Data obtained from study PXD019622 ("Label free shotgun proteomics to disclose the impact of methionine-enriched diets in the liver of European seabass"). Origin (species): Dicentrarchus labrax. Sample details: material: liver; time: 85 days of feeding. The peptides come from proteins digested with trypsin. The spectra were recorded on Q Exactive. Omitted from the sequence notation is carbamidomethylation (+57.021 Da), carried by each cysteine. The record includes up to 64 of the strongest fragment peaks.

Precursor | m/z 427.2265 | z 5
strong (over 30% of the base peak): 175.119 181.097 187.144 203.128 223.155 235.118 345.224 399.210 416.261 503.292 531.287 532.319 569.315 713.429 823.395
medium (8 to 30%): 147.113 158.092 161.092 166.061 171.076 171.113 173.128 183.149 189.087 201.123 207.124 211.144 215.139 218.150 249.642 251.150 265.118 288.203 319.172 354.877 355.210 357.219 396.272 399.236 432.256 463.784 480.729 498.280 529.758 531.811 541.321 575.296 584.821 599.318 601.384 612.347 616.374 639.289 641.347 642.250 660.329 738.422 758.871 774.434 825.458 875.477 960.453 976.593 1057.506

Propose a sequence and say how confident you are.
  LSTGRPIVNHPHYEDAGLR | secure

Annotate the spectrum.
y4 = 416.261, y3 = 345.224, y1 = 175.119, y7 = 823.395, y5 = 531.287, a2 = 173.128, y6 = 660.329, y9 = 1057.506, y1-NH3 = 158.092, y8²⁺ = 480.729, internal PHYED = 642.250, y2 = 288.203, y4-NH3 = 399.236, b2 = 201.123, b6 = 612.347, y8 = 960.453

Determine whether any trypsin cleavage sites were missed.
Zero.

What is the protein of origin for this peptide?
Dpy-19-like 1, like (H. sapiens) (dpy19l1l, A0A8P4G7L2), residues 618 to 636.